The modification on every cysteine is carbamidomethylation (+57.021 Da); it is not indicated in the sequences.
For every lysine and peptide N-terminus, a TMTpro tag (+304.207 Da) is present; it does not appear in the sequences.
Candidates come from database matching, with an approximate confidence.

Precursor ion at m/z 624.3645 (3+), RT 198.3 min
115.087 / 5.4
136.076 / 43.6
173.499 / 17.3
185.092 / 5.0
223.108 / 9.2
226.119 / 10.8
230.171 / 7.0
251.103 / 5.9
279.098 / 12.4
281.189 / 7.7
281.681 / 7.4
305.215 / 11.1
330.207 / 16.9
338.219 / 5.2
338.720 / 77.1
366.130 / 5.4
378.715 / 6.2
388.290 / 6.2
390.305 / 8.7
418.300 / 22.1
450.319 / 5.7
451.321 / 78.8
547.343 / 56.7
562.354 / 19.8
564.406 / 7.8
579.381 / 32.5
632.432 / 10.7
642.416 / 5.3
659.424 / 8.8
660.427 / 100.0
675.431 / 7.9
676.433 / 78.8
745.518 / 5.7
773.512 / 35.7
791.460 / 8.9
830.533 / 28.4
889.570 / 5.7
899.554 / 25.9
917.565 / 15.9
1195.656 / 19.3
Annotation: 660.427 b3; 451.321 y1; 676.433 y3; 338.720 y3²⁺; 547.343 b2; 136.076 Y immonium; 773.512 b4; 579.381 y2; 830.533 b5; 899.554 b6-H2O; 418.300 b1; 562.354 y2-NH3; 1195.656 b8; 330.207 y3-NH3²⁺; 917.565 b6; 279.098 int YD; 305.215 cleaved tag; 226.119 int PQ; 632.432 a3; 223.108 int SY-CO; 791.460 y4; 390.305 a1; 281.681 y2-NH3²⁺; 251.103 int SY; 745.518 a4; 889.570 a6; 366.130 int SYD; 642.416 b3-H2O
Top hit: IELLGSYDPQK
Conf.: near certain
Calculated mass: 1870.0697 Da | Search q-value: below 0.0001 | Species: Mus musculus | Precursor neutral mass: 1870.072 Da | Order taken from the database: none

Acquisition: Taxonomy: Mus musculus. Proteins were digested with trypsin. Run on Orbitrap Fusion, fragmented with HCD.